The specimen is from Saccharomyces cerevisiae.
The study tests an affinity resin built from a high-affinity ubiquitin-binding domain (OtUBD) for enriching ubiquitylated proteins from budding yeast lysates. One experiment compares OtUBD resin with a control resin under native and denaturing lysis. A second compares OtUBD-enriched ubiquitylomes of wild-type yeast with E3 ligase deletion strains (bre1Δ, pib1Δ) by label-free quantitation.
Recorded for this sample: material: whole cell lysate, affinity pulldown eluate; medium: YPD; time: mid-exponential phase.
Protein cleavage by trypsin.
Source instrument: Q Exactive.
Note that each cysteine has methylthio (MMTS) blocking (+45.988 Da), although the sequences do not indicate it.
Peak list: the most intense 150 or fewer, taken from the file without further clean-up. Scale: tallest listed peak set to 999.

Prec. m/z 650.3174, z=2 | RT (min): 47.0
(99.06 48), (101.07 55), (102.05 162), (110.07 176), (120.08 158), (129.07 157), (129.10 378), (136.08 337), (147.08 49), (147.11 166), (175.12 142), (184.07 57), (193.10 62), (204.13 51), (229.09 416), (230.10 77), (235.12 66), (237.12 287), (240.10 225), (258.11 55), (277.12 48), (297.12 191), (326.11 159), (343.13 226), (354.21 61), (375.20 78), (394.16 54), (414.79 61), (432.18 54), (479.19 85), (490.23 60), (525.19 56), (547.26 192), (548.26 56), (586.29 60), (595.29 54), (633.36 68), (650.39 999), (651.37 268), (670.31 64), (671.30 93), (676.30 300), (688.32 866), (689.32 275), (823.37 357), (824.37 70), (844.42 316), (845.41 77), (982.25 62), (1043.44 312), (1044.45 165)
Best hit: NNNIGVPTDNNK
Confidence: confident
Modified residues: none
Error: -1.0 ppm
Intensity explained: 36%
Bond coverage: 7 of 11
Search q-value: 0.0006
From protein: Serine/threonine-protein kinase STE11 (STE11, P23561)
Ion assignments: y_1-H2O 129.10 | y_1 147.11 | b_2 229.09 | b_2 isotope 230.10 | b_3-NH3 326.11 | b_3 343.13 | y_3 375.20 | y_4 490.23 | b_6-NH3 595.29 | y_6-H2O 670.31 | y_6-NH3 671.30 | y_6 688.32 | y_6 isotope 689.32 | y_8 844.42